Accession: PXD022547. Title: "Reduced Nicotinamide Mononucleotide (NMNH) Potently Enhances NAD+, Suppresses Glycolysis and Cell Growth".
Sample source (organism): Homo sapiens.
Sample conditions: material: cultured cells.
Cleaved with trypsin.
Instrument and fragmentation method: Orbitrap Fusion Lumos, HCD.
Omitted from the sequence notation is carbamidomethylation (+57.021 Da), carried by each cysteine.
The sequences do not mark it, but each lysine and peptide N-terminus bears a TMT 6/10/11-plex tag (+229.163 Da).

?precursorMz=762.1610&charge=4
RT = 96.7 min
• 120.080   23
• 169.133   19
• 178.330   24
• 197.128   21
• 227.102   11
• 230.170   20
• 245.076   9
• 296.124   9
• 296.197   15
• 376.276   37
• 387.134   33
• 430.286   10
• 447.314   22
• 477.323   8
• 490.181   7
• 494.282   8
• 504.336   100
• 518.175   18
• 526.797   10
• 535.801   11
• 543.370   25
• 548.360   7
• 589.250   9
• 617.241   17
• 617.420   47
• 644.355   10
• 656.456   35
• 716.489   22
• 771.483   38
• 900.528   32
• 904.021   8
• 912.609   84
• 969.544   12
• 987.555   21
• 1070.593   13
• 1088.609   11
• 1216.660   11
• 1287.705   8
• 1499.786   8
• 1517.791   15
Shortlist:
- SILIDESTQATEPECMVPVVLGAK: 99%
Formula: C127[13C]8H227N29[15N]2O43S2
Theoretical neutral mass: 3044.6180 Da
Precursor error: -1.0 ppm
Explained intensity: 84%
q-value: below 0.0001
Protein: Regulator of nonsense transcripts 1 (UPF1, Q92900)
Protein positions: 643-666
Residues the ladder does not order: S1-I2, T11-E12, P13-V17, P18-V19
Assignments: 376.28 = y1, 447.31 = y2, 504.34 = y3, 617.42 = y4, 716.49 = y5, 912.61 = y7, 430.29 = b2, 543.37 = b3, 656.46 = b4, 771.48 = b5, 900.53 = b6, 987.56 = b7, 1088.61 = b8, 1216.66 = b9, 1287.71 = b10, 1517.79 = b12, 969.54 = b7-H2O, 1070.59 = b8-H2O, 1499.79 = b12-H2O, 169.13 = int VP-CO, 197.13 = int VP, 227.10 = int EP, 245.08 = int DE, 296.20 = int VPV, 387.13 = int PEC, 518.18 = int PECM, 617.24 = int PECMV, 230.17 = whole tag